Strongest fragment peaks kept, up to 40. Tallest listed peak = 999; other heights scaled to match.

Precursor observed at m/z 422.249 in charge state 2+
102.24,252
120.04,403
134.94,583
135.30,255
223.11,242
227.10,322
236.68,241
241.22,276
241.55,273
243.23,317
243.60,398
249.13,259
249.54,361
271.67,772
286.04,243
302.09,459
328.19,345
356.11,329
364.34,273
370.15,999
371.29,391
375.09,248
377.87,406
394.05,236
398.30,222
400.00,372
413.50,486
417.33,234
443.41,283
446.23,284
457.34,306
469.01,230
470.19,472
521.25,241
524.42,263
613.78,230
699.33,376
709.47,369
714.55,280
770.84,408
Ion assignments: no assignments
Likeliest peptide: not identified
Observed mass: 842.483 Da

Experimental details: This sample is of Homo sapiens origin. Sample conditions: strain: U2OS; material: cell lysate immunoprecipitate; treatment: untreated control; antibody: control IgG; extract: immunoprecipitation, on-bead digestion. Protease for the digest: trypsin. The mass spectrometer used was Orbitrap Fusion Lumos, with HCD as the fragmentation method. Low-resolution MS/MS; allow 0.5 m/z on fragment masses.